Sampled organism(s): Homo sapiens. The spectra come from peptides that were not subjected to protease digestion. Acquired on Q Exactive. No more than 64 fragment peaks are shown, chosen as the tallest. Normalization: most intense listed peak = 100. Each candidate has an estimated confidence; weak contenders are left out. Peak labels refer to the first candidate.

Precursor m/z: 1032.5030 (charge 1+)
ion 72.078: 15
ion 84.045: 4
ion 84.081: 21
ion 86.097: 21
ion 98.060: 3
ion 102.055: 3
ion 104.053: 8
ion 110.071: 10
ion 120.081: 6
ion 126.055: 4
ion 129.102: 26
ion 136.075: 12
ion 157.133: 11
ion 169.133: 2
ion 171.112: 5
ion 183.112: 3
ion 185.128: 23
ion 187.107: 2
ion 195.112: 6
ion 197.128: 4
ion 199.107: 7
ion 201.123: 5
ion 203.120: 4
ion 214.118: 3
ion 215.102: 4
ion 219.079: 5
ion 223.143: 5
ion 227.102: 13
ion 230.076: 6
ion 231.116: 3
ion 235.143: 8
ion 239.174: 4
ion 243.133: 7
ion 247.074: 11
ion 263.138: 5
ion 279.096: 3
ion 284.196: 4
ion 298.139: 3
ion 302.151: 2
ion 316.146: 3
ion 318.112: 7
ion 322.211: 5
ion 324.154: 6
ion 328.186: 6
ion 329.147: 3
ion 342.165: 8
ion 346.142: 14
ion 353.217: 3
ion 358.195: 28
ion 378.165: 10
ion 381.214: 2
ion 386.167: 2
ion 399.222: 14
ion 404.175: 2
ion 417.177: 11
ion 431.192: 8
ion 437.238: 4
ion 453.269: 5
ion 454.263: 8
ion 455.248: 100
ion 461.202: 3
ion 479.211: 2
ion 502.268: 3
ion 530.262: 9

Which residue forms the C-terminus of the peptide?
Valine (V).

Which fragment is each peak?
404.18 is y4 | 185.13 is b2 | 284.20 is b3 | 399.22 is b4 | 530.26 is b5 | 386.17 is y4-H2O | 157.13 is a2 | 502.27 is a5 | 86.10 is L/I immonium | 104.05 is M immonium

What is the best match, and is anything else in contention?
{"ALVDMVNDGV": "firm"}

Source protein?
Glutathione S-transferase P (GSTP1, P09211), residues 88 to 97.

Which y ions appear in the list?
y4.

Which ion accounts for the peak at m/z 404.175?
Peak m/z 404.175 -> y4: the last 4 residues (NDGV), charge 1+.